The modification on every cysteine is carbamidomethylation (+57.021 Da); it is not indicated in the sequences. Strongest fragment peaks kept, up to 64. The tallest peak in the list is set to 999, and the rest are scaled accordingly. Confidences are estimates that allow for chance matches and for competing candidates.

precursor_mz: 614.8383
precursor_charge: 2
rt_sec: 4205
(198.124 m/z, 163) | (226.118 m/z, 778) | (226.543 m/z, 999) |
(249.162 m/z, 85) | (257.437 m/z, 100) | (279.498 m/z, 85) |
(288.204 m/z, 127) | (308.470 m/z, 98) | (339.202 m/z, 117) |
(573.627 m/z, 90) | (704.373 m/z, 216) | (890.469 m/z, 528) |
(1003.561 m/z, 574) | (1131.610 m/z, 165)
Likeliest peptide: PQLSVWTEIR
Certainty: 0.99
Monoisotopic mass: 1227.6612 Da
Error: +0.7 ppm
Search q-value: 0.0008
Cleavage: one end was not made by the enzyme
Order not shown by the fragments: S4-V5, W6-E8, I9-R10
Marked peaks: 288.204: y2, 704.373: y5, 890.469: y7, 1003.561: y8, 1131.610: y9, 226.118: b2, 339.202: b3, 198.124: a2

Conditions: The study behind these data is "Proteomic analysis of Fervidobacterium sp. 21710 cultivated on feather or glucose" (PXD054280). Sample conditions: organism: Fervidobacterium sp; strain: DSM 21710; genome: CP126500. The digesting enzyme was trypsin. MS used: Orbitrap Exploris 480.